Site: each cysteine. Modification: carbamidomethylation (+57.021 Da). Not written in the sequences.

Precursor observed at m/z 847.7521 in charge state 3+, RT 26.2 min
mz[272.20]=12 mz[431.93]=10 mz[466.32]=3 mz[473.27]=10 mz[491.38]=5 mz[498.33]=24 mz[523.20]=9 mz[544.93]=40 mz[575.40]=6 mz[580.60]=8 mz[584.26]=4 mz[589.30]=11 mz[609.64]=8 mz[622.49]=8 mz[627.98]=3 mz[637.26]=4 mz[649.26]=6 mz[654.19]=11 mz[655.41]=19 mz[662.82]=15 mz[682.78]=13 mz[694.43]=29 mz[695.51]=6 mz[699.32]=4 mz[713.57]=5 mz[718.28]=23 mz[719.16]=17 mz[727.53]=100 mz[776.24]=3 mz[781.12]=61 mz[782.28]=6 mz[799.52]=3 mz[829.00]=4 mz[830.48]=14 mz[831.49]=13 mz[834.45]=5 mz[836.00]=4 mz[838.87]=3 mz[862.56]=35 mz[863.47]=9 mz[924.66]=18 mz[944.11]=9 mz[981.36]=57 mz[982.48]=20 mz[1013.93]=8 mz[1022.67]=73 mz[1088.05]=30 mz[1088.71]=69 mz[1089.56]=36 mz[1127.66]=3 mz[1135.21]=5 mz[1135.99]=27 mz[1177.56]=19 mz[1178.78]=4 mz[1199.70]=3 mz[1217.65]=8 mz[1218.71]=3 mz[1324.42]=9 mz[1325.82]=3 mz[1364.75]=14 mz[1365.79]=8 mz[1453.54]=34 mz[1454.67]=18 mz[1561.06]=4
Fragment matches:
- 272.20: y2
- 498.33: y4
- 694.43: y6
- 862.56: y8
- 431.93: y8++
- 1088.71: y10
- 544.93: y10++
- 1217.65: y11
- 609.64: y11++
- 1364.75: y12
- 682.78: y12++
- 1561.06: y14
- 781.12: y14++
- 944.11: y17++
- 584.26: b6
- 655.41: b7
- 981.36: b10
- 491.38: b10++
- 1177.56: b12
- 589.30: b12++
- 662.82: b13++
- 1453.54: b14
- 727.53: b14++
- 776.24: b15++
- 924.66: b18++
- 1022.67: b20++
- 1135.99: b22++
- 1199.70: y11-H2O
- 836.00: y15-H2O++
- 466.32: b5-NH3
- 637.26: b7-H2O
- 695.51: y6 M+1
- 863.47: y8 M+1
- 982.48: b10 M+1
- 1089.56: y10 M+1
- 1218.71: y11 M+1
- 1365.79: y12 M+1
- 1454.67: b14 M+1
Leading candidate: NSGSHTAPTQPVFEPEPAPVPEPR
How sure: 90%
Alternative assignments: none
Modified residues: none | Theoretical neutral mass: 2540.2296 Da | Stretches of unproven order: N1-T6, P8-Q10, P11-V12, P17-A18, P19-V20, P21-E22, P23-R24

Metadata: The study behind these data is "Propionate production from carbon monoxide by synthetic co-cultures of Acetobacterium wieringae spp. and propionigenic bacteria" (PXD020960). The study's record names Acetobacterium wieringae and Anaerotignum neopropionicum DSM 3847. The sample: strain: Acetobacterium wieringae strain JM + Anaerotignum neopropionicum DSM 3847; material: cell pellet; treatment: carbon monoxide with 20 mM acetate; medium: basal medium with 1 mM formate, 0.1 g/L yeast extract, 20 mM acetate, CO/N2/CO2 (50:30:20) headspace; time: day 15; extract: SDS lysate, in-gel trypsin digest; fraction: gel slice 1. Enzyme used for proteolysis: trypsin. Mass spectrometer LTQ Orbitrap, fragmentation CID. MS2 resolution: low (0.5 m/z tolerance).